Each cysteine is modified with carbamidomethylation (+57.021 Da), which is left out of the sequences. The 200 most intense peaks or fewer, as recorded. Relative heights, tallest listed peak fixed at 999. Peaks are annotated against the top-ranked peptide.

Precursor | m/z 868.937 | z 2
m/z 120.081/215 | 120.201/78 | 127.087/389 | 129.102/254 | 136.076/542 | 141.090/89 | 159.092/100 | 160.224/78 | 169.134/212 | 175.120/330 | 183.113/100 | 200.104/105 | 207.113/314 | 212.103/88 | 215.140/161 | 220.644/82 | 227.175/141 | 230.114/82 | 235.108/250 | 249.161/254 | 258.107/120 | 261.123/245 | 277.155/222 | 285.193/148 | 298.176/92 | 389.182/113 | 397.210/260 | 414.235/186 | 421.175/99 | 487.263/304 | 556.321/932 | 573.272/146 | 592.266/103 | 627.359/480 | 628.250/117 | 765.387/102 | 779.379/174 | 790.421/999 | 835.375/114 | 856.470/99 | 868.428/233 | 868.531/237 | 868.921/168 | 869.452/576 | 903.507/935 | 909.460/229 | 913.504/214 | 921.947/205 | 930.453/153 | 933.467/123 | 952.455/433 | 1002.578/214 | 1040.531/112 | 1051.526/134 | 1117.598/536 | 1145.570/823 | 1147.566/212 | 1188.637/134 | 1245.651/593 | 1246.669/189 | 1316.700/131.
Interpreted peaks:
- 136.08: Y immonium
- 175.12: y1
- 200.10: internal AGA
- 207.11: a2
- 235.11: b2
- 249.16: internal LY-CO
- 258.11: internal ADA
- 277.16: internal LY
- 389.18: internal YAPG
- 421.18: b4
- 556.32: y5
- 627.36: y6
- 790.42: y7
- 903.51: y8
- 1002.58: y9
- 1117.60: y10
- 1188.64: y11
- 1245.65: y12
- 1316.70: y13
Proposed peptide: AYADAGADVLYAPGLNR
Confidence: 99%
Explained intensity: 47%
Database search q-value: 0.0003

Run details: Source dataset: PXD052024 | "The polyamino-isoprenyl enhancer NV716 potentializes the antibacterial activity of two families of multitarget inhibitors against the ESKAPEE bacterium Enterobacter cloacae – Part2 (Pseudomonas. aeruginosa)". This one is from Pseudomonas aeruginosa BWHPSA046. Sample conditions: strain: PAO1; material: total cell lysate; extract: streptavidin enrichment of desthiobiotin-clicked proteins. The protease here was trypsin. Instrument: Q Exactive Plus. Fragments with a clear isotope pattern were recalculated as singly charged ions.